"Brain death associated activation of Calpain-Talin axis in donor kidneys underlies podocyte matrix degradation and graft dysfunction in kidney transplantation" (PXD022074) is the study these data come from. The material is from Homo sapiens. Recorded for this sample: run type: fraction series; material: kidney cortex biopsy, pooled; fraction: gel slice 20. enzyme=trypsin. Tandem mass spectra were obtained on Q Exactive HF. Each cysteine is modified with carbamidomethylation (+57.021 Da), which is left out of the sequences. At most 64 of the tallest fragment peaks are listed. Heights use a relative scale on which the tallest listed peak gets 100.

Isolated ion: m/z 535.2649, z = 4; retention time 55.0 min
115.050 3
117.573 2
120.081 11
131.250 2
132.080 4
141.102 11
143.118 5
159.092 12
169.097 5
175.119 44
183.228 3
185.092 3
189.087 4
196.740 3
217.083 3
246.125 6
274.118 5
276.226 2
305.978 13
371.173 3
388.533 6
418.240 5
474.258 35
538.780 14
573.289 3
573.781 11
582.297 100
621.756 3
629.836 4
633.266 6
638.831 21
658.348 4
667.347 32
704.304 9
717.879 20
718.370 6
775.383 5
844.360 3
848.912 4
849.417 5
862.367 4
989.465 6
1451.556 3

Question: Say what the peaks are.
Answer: imm F (120.081), a2 (141.102), imm W (159.092), b2 (169.097), y1 (175.119), PS internal (185.092), DT-CO internal (189.087), DT internal (217.083), SW-CO internal (246.125), SW internal (274.118), PSW internal (371.173), y9³⁺ (388.533), y3 (418.240), y7²⁺ (474.258), y8²⁺ (538.780), y9-H2O²⁺ (573.289), y9-NH3²⁺ (573.781), y9²⁺ (582.297), y10-H2O²⁺ (629.836), PSWFD internal (633.266), y10²⁺ (638.831), y11-H2O²⁺ (658.348), y11²⁺ (667.347), b6 (704.304), y12²⁺ (717.879), y13²⁺ (775.383), b8-H2O (844.360), y14²⁺ (848.912), y14²⁺ 13C (849.417), b8 (862.367)

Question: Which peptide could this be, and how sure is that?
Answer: APSWFDTGLSEMRLEKDR (secure, 99%)

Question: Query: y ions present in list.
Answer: y1, y3, y7, y8, y9, y10, y11, y12, y13 and y14.